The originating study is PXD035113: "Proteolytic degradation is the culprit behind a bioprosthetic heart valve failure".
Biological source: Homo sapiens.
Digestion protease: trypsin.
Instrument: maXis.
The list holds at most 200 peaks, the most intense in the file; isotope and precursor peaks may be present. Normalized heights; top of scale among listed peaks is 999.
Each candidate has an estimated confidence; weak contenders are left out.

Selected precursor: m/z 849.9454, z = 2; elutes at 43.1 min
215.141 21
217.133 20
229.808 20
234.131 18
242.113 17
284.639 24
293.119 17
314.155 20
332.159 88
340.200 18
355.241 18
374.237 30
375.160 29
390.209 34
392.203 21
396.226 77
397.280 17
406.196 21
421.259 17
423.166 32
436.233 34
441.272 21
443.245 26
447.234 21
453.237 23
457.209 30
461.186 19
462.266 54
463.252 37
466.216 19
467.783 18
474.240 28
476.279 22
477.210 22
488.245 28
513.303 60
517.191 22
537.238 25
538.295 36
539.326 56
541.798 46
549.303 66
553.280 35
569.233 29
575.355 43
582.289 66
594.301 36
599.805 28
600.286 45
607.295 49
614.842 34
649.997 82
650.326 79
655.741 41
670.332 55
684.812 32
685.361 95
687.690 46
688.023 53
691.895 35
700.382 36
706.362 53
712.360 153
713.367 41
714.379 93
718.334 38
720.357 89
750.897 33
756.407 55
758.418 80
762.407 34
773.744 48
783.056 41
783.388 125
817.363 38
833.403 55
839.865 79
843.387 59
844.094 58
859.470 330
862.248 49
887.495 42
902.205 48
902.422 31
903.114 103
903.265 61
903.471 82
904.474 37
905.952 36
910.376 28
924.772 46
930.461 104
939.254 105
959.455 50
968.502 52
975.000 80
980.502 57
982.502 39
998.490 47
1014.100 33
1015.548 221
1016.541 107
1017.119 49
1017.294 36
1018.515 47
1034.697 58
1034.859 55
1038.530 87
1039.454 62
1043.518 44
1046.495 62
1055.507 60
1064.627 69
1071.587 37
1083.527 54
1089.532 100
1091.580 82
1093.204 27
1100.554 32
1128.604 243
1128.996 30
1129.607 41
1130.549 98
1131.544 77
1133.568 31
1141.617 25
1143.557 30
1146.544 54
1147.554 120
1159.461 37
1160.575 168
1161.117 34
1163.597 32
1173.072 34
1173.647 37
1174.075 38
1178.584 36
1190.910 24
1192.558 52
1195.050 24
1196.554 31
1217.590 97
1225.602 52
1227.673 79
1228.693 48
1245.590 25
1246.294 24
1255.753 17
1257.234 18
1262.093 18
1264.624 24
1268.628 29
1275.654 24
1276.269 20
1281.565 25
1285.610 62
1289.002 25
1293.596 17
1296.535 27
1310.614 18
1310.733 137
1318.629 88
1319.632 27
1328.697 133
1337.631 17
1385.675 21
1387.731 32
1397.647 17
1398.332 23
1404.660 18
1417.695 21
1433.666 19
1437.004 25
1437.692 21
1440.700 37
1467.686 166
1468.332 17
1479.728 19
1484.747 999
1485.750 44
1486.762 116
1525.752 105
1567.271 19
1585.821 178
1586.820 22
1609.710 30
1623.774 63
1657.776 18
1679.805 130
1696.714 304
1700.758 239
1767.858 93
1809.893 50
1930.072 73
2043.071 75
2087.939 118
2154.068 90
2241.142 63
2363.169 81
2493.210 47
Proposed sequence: ITPNLAE[Carbamidomethyl]FAFSLYR
Estimated probability: 0.90
Chemical formula: C80H119N19O22; Monoisotopic mass: 1697.8777 Da; Precursor mass error: -0.9 ppm; Matched intensity: 16%; Backbone bonds with an ion: 8 of 13; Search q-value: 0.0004; Taxon: Homo sapiens; Precursor neutral mass: 1697.876 Da
Identified fragments:
b2	215.14
y4	538.30
b5	539.33
y5	685.36
y6	756.41
y7	903.47
y7 iso1	904.47
y8	1089.53
y9-NH3	1143.56
y9	1160.58
y12	1484.75
y12 iso1	1485.75
y13	1585.82
y13 iso1	1586.82